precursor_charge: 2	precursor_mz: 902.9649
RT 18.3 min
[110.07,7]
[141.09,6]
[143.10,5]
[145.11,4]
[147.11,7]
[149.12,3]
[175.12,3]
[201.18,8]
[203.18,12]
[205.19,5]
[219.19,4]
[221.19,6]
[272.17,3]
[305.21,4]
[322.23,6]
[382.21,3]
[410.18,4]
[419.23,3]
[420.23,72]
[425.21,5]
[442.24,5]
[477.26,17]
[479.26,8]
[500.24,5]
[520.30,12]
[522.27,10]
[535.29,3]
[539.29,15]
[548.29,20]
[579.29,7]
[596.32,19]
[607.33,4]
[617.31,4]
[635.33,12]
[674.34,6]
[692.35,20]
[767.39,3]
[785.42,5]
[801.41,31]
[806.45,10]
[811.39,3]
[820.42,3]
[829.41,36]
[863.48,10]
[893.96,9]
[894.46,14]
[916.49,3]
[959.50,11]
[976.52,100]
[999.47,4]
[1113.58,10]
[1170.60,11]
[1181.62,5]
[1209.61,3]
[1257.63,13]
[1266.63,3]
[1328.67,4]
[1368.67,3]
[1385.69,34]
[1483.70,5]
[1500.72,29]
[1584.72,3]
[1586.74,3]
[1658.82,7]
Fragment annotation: 110.07 imm. H | 175.12 y1 | 272.17 y2 | 420.23 b1 | 425.21 y4-17 | 442.24 y4 | 477.26 b2 | 500.24 b8^2 | 520.30 a3 | 522.27 y5-17 | 535.29 int. P[+15.9949]GPIGP | 539.29 y5 | 548.29 b3 | 579.29 y6-17 | 596.32 y6 | 617.31 b4-18 | 635.33 b4 | 674.34 b5-18 | 692.35 b5 | 801.41 a6 | 806.45 y8 | 811.39 b6-18 | 829.41 b6 | 863.48 y9 | 893.96 precursor-18^2 | 894.46 precursor-17^2 | 959.50 y10-17 | 976.52 y10 | 999.47 b8 | 1113.58 y11 | 1170.60 y12 | 1181.62 a10 | 1209.61 b10 | 1257.63 y13 | 1266.63 b11 | 1328.67 y14 | 1368.67 y15-17 | 1385.69 y15
Proposed sequence: [+304.2054]-DGASGHP[+15.9949]GPIGPP[+15.9949]GPR 0.75

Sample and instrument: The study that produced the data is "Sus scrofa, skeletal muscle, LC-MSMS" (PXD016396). The sample derives from Sus scrofa domesticus. Muscle lysed in SDS/urea buffer with PMSF, reduced with TCEP, alkylated with iodoacetamide, trypsin digested, iTRAQ 8-plex labelled, pooled and fractionated; nano-LC-MS/MS on an Orbitrap instrument. Recorded for this sample: run type: fraction series; strain: Duroc x Landrace x Large White crossbred; material: longissimus dorsi skeletal muscle; multiplexed diets: control (1.31% lysine), lysine deficiency (0.83% lysine), lysine rescue, pooled reference; fraction: 10. The peptides result from digestion with trypsin. Peptides were fragmented with HCD and the spectra were recorded on Orbitrap Fusion.